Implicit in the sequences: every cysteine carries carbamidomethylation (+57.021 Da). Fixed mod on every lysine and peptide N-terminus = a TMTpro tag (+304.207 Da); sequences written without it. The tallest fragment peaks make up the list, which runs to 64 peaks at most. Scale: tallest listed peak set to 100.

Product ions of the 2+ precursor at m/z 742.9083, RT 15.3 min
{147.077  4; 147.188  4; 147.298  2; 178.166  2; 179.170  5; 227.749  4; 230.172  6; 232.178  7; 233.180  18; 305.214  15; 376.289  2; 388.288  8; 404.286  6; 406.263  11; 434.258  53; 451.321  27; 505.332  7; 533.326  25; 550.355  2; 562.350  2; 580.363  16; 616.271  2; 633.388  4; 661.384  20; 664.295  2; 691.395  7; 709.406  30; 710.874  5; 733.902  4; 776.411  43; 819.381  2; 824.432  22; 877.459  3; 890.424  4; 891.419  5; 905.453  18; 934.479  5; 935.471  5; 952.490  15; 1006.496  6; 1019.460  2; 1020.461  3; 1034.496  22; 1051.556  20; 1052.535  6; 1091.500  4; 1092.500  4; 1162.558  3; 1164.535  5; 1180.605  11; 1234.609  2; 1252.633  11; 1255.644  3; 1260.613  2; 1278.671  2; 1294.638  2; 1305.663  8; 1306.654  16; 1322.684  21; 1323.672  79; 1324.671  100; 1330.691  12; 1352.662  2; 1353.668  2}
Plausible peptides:
1) EVQDEEK 0.99
Mods: only the fixed ones; Calculated mass: 1483.8015 Da; Precursor error: +0.3 ppm; Share of listed intensity explained: 49%; Backbone bonds with an ion: 6 of 6; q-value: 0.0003; Species: Homo sapiens
Peak labels: 434.258 is b1 | 776.411 is b4 | 709.406 is y3 | 451.321 is y1 | 533.326 is b2 | 1034.496 is b6 | 824.432 is y4 | 1051.556 is y6 | 661.384 is b3 | 905.453 is b5 | 580.363 is y2 | 952.490 is y5 | 305.214 is tag ion | 406.263 is a1 | 505.332 is a2 | 691.395 is y3-18 | 1006.496 is a6 | 935.471 is y5-17 | 934.479 is y5-18 | 633.388 is a3 | 733.902 is precursor-18^2+ | 877.459 is a5 | 562.350 is y2-18

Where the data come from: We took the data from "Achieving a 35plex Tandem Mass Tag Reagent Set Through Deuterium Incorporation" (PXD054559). Origin (species): Homo sapiens. Conditions of this sample: material: cells. The proteins underwent trypsin digestion. Fragmentation mode: HCD.